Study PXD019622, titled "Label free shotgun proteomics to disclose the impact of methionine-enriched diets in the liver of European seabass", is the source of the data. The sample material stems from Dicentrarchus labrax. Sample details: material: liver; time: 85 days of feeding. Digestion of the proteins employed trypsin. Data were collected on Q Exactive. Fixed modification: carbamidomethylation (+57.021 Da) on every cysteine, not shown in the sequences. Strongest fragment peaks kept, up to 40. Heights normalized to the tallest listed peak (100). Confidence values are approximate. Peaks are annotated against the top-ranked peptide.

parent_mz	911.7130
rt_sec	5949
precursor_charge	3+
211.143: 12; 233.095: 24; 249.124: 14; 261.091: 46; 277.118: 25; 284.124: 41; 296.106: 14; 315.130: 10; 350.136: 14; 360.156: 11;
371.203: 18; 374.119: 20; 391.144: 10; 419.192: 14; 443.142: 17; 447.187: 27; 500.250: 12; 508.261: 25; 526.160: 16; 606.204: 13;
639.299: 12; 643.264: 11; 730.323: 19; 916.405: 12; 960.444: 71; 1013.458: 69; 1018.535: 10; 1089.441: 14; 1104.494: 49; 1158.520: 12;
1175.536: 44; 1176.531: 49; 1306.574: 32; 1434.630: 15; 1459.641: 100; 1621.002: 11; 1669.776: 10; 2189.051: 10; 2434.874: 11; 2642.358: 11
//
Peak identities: 371.20 is y3 +HSK, 508.26 is y4 +H, 639.30 is y5 +M, 916.41 is y7 +NY, 1013.46 is y8 +P, 1176.53 is y9 +Y, 1459.64 is y12 +PAD, 730.32 is y12^2, 1669.78 is y14 +PI, 261.09 is b2 +EM, 1158.52 is y9-H2O, 374.12 is b3-H2O, 233.10 is a2, 211.14 is internal PI, 284.12 is internal PAD, 350.14 is internal SDF, 360.16 is internal DFP, 447.19 is internal SDFP, 526.16 is internal CYSD, 643.26 is internal PNYMH
Best candidate: EMMCYSDFPIPADYPNYMHHSK
Conf.: 90%
Could also be: none
Mods: only the fixed ones; Calculated monoisotopic mass: 2732.1168 Da; Bonds covered: 9 of 21; Protein: Flavin-containing monooxygenase (LOC127350568, A0A8C4DID8)